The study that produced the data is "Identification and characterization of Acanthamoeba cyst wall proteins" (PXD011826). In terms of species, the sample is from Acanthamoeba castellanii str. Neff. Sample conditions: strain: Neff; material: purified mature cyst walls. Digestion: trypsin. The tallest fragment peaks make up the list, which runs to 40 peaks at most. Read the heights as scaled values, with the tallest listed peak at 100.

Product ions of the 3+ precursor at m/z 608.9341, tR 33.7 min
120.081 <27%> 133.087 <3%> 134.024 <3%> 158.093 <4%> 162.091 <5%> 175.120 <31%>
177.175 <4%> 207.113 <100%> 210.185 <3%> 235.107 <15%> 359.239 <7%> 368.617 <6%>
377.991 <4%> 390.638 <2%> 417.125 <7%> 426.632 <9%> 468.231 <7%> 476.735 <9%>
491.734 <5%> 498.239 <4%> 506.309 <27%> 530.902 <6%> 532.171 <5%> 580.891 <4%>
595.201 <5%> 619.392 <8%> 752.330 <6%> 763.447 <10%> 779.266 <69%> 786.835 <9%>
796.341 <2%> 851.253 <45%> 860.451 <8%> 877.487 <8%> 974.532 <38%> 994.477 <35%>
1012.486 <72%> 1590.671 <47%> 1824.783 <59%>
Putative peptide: unidentified